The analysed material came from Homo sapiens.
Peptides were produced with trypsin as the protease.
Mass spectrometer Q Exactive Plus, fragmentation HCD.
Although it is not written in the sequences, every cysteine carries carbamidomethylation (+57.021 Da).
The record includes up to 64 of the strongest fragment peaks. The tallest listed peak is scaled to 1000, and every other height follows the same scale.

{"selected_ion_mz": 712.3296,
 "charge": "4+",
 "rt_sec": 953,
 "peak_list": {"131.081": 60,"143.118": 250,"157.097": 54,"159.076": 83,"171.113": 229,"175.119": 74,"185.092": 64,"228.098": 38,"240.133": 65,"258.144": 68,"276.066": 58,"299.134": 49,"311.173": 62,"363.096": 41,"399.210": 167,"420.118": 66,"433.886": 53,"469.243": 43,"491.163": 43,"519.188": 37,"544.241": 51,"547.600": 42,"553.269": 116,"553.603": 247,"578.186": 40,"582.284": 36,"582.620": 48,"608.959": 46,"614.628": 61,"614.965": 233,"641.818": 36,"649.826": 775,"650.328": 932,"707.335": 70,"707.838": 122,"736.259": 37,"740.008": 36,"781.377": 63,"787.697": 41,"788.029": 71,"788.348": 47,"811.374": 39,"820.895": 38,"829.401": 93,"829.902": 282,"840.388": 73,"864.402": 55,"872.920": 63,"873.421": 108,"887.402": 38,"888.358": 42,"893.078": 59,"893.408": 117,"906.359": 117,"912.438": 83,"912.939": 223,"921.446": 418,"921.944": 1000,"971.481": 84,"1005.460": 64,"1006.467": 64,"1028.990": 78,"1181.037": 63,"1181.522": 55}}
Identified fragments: 131.081 (internal AS-CO), 143.118 (a2), 157.097 (internal PS-CO), 159.076 (internal AS), 171.113 (b2), 175.119 (y1), 185.092 (internal PS), 240.133 (b3-H2O), 258.144 (b3), 276.066 (internal CD), 311.173 (b4-H2O), 363.096 (internal SCD), 399.210 (y3), 420.118 (internal GSCD), 469.243 (b6-H2O), 544.241 (internal PSPFN[+0.9840]), 553.269 (y14³⁺), 582.284 (y15³⁺), 582.620 (y15³⁺ isotope), 614.628 (y16³⁺), 649.826 (y11²⁺), 650.328 (y11²⁺ isotope), 707.335 (y12²⁺), 829.401 (y14²⁺), 864.402 (y15-NH3²⁺), 872.920 (y15²⁺), 873.421 (y15²⁺ isotope), 888.358 (b10-H2O), 906.359 (b10), 912.438 (y16-H2O²⁺), 921.446 (y16²⁺)
Rank 1: VASASAGSCDVPSPFN[+0.9840]HRPGSHLDSHR 40%